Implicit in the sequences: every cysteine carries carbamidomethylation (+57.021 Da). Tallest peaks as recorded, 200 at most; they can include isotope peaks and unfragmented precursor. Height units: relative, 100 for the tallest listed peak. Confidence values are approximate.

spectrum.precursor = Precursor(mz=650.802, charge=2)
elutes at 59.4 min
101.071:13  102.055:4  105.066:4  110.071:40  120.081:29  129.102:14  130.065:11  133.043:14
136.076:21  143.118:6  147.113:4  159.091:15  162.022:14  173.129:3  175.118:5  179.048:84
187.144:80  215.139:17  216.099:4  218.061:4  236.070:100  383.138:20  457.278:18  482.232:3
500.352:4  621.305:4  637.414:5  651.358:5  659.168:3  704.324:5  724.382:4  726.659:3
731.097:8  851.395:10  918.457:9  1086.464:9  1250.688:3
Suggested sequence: TLK[GG]STSWFGC - 99%
Backbone bonds with an ion: 5 of 9 | Protein match: Macrophage metalloelastase (Mmp12, P34960) | Protein positions: 464-473 | Species: Mus musculus | Order taken from the database: T1-L2, S4-W7
Assigned peaks: 179.05 is y1 | 236.07 is y2 | 383.14 is y3 | 1086.46 is y8 | 215.14 is b2 | 457.28 is b3 | 218.06 is y2-H2O | 187.14 is a2 | 120.08 is imm. F | 133.04 is imm. C(cam) | 159.09 is imm. W

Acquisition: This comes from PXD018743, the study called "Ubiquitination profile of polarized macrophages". Sample origin: Mus musculus. Experimental condition: material: macrophages; treatment: interleukin-4; extract: K-ε-GG ubiquitin remnant peptide enrichment. Cleaved with trypsin. Which instrument and fragmentation? Q Exactive and HCD.